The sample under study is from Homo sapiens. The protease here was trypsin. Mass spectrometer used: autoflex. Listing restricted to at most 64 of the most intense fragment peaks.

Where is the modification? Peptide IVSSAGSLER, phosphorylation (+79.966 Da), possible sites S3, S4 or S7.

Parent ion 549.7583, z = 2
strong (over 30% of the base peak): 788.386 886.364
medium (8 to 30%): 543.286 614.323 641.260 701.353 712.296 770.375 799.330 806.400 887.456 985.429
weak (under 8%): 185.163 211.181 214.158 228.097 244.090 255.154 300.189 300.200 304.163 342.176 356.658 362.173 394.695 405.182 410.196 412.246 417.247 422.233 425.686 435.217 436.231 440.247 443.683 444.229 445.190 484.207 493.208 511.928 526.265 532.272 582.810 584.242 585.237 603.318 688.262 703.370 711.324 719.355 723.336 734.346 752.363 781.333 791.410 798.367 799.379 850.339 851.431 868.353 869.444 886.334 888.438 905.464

The site turns out to be S7: IVSSAGS(ph)LER. y4 at 584.242, y5 at 641.260 and y6 at 712.296 will fit S7 but will not fit S4. Modification at S7 explains y5 at 641.260, y6 at 712.296 and y7 at 799.330; modification at S3 does not.

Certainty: very strong, 99%
Matched peaks: 304.163 y2; 417.247 y3; 584.242 y4; 641.260 y5; 712.296 y6; 356.658 y6 2+; 799.330 y7; 886.364 y8; 443.683 y8 2+; 985.429 y9; 300.189 b3; 543.286 y5-H3PO4; 614.323 y6-H3PO4; 701.353 y7-H3PO4; 781.333 y7-H2O; 788.386 y8-H3PO4; 868.353 y8-H2O; 394.695 y8-H3PO4 2+; 887.456 y9-H3PO4; 444.229 y9-H3PO4 2+; 484.207 y9-H2O 2+; 440.247 b5-H2O; 185.163 a2